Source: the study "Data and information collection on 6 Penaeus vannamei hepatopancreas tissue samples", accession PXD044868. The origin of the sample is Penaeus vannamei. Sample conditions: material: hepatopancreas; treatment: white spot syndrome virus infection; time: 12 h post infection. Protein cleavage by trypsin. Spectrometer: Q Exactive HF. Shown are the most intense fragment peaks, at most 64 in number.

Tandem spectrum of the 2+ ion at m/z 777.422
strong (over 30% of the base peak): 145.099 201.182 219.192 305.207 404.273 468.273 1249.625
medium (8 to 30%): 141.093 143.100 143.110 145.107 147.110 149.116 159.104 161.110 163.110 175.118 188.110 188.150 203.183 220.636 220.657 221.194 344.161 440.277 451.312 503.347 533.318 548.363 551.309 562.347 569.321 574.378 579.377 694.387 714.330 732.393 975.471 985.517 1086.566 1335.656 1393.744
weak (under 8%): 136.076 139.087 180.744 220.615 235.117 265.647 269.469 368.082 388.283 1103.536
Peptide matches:
1) (itraq8)-YTYQDQK(itraq8) - 95%
Mods: an iTRAQ 8-plex tag on the N-terminus and an iTRAQ 8-plex tag on K7
Molecular formula: C56[13C]14H108N16[15N]2O21
Intensity explained: 26%
Backbone bonds with an ion: 6 of 6
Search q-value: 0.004
Order not fixed by the main ion series: none
Assignments: 136.076 [Imm-Y], 440.277 [a1], 451.312 [y1], 468.273 [b1], 551.309 [b2-18], 562.347 [y2-17], 569.321 [b2], 579.377 [y2], 694.387 [y3], 732.393 [b3], 975.471 [b5], 985.517 [y5], 1086.566 [y6], 1103.536 [b6]